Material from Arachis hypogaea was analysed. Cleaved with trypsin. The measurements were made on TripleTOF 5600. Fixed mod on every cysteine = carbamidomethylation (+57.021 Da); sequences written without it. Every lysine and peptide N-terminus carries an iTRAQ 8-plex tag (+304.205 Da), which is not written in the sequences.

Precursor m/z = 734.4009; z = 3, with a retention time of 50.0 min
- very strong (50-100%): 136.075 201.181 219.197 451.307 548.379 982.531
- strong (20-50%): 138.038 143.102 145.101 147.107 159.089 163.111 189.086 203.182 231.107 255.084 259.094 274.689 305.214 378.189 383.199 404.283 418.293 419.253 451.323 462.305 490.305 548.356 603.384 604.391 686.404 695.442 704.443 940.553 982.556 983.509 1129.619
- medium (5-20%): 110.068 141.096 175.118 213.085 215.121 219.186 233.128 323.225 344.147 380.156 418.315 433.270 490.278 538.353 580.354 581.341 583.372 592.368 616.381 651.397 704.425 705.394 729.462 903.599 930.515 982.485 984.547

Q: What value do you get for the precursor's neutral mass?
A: The m/z less the proton mass (1.00728), all multiplied by 3, is 2200.181 Da.

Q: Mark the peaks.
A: y(1)+ +K (451.323), y(2)+ +P (548.379), y(2)++ (274.689), y(3)+ +F (695.442), b(1)+ +N (419.253), b(2)+ +A (490.305), b(3)+ +L (603.384), b(4)+ +T (704.425), b(6)+ +YD (982.531), b(4)-H2O+ (686.404), a(2)+ (462.305), immonium Y (136.075), whole tag (305.214)

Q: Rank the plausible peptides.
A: {"NALTYDFFTEFPK": 0.99}

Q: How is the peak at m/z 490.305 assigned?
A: The peak at m/z 490.305 is b(2)+: the first 2 residues (NA), charge 1+.

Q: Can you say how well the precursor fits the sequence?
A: Compared with the calculated m/z (734.3961), the error amounts to +6.5 ppm.

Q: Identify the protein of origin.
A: Delta(3,5)-Delta(2,4)-dienoyl-CoA isomerase (Ahy_B09g099411, A0A444XTN5), residues 32 to 44.

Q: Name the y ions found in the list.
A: y1, y2 and y3.